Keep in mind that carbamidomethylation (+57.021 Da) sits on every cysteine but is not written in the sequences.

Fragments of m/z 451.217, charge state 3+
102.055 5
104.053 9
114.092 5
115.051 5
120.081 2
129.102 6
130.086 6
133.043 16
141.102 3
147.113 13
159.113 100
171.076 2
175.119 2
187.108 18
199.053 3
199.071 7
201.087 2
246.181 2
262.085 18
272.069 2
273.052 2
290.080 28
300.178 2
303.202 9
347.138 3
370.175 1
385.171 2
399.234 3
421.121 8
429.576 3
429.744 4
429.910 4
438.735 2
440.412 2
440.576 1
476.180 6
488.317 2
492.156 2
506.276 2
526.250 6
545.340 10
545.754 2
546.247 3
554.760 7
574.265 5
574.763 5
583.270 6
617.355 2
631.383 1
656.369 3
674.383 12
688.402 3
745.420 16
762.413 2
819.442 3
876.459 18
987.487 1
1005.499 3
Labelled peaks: 147.113 = y1 +K, 246.181 = y2 +V, 303.202 = y3 +G, 545.340 = y4 +K[GG], 674.383 = y5 +E, 745.420 = y6 +A, 876.459 = y7 +M, 438.735 = y7^2, 1005.499 = y8 +E, 583.270 = y9^2 +C, 187.108 = b2 +SV, 347.138 = b3 +C, 476.180 = b4 +E, 129.102 = y1-18, 130.086 = y1-17, 656.369 = y5-18, 987.487 = y8-18, 574.265 = y9-18^2, 574.763 = y9-17^2, 159.113 = a2, 201.087 = internal AE, 262.085 = internal CE-28, 272.069 = internal CE-18, 290.080 = internal CE, 399.234 = internal K[GG]GV, 421.121 = internal CEM, 492.156 = internal CEMA, 102.055 = imm. E, 104.053 = imm. M, 133.043 = imm. C(cam)
Candidate sequences:
1. SVCEMAEK[GG]GVK [0.99]
Molecular formula: C54H94N16O20S2 | Calculated monoisotopic mass: 1350.6272 Da | Intensity explained: 80% | Cleavages seen: 9 of 10 | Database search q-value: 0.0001 | Protein match: Perilipin-2 (Plin2, P43883) | Location: 45-55 | Species: Mus musculus | Neutral mass: 1350.629 Da

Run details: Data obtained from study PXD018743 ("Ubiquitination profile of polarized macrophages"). The sample material stems from Mus musculus. Urea lysis, DTT reduction, iodoacetamide alkylation, trypsin digestion, C18 desalting, K-ε-GG antibody enrichment (PTMScan); nanoLC on 30 cm C18 column, Q Exactive Plus data-dependent top 10, positive mode. Experimental condition: material: macrophages; treatment: interleukin-4; extract: K-ε-GG ubiquitin remnant peptide enrichment. Digested with trypsin. The fragmentation method was HCD.